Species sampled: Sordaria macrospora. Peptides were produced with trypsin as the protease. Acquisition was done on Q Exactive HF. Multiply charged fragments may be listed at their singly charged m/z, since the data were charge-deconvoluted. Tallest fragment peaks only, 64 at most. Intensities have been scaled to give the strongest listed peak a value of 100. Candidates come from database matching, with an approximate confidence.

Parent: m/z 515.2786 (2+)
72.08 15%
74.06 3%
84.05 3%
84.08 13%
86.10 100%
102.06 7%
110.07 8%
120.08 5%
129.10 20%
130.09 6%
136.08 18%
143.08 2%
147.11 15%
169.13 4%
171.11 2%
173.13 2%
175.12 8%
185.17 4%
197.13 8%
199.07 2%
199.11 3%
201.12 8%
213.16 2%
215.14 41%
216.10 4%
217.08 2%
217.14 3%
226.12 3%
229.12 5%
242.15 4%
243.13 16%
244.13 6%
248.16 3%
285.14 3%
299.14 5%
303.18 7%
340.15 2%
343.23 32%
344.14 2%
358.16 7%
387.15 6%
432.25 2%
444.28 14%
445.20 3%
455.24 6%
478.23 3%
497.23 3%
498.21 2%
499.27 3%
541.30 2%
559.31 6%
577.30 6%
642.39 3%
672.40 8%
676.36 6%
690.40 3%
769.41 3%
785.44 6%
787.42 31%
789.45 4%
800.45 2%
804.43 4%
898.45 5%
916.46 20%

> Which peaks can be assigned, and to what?
147.11	y_1+
343.23	y_3+
444.28	y_4+
559.31	y_5+
672.40	y_6+
787.42	y_7+
916.46	y_8+
243.13	b_2+
358.16	b_3+
129.10	y_1-H2O+
130.09	y_1-NH3+
541.30	y_5-H2O+
769.41	y_7-H2O+
898.45	y_8-H2O+
340.15	b_3-H2O+
215.14	a_2+
169.13	internal PV-CO
171.11	internal TP-CO
197.13	internal PV
199.07	internal DT-H2O
199.11	internal TP
201.12	internal DL-CO
217.08	internal DT
229.12	internal DL
344.14	internal DLD
445.20	internal DLDT
72.08	V immonium
74.06	T immonium
84.05	E-H2O immonium
84.08	K-NH3 immonium
86.10	L/I immonium
102.06	E immonium

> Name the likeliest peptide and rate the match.
IEDLDTPVK
Reliability: 0.99
Alternative assignments: none in contention

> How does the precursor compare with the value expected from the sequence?
The calculated m/z is 515.2768, so the error is +3.5 ppm.

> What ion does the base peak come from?
For m/z 86.10, the assignment is L/I immonium: the immonium ion of leucine or isoleucine.

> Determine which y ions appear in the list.
y1, y3, y4, y5, y6, y7 and y8.

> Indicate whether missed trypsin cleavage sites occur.
It has none.